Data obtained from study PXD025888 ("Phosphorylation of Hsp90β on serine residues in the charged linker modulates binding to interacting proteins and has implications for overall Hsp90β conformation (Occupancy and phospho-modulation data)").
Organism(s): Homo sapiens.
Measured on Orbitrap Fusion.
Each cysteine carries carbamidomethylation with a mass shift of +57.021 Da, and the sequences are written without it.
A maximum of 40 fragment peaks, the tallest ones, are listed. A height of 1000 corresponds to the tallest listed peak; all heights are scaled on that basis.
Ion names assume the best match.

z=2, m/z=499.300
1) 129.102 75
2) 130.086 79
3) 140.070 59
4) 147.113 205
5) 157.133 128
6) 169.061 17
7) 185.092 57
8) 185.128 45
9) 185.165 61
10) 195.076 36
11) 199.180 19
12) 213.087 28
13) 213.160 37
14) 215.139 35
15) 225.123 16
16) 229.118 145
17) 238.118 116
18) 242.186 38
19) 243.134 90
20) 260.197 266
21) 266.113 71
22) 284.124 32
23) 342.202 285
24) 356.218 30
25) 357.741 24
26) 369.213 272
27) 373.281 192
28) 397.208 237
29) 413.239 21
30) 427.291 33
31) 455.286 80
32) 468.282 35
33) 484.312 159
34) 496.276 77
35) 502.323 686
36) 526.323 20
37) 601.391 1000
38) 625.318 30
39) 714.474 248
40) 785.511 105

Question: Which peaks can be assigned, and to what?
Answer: 147.113 y1 +K, 260.197 y2 +L, 373.281 y3 +I, 502.323 y4 +E, 496.276 b4, 625.318 b5 +E, 129.102 y1-18, 130.086 y1-17, 242.186 y2-18, 484.312 y4-18, 468.282 a4, 356.218 internal EIL

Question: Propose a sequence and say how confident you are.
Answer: TVR(+10)EEILK, probability 99%

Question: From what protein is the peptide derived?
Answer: Transcobalamin-2 (TCN2, P20062), residues 225 to 232.